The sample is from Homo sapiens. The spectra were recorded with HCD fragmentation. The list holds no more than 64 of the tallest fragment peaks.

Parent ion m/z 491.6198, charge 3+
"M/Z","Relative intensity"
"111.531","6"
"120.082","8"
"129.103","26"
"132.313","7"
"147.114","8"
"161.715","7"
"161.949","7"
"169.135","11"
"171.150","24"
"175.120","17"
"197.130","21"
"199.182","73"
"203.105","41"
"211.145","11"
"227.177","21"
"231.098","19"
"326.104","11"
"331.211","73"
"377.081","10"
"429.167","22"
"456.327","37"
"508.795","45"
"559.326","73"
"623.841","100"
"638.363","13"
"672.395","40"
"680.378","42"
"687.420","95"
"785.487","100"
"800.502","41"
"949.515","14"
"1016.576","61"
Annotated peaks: y1 175.120, y3 331.211, y5 559.326, y6 687.420, y7 800.502, y9 1016.576, y9^2 508.795, y11^2 623.841, y12^2 680.378, b2 227.177, a2 199.182, TE-CO internal 203.105, TE internal 231.098
Sequence: ILTESEIKLDGVR
Probability: 99%
Matched intensity: 65% | Protein: Translin-associated protein X (TSNAX, Q99598) | Position in protein: 86-98 | Protein's organism: Homo sapiens | Precursor neutral mass: 1471.838 Da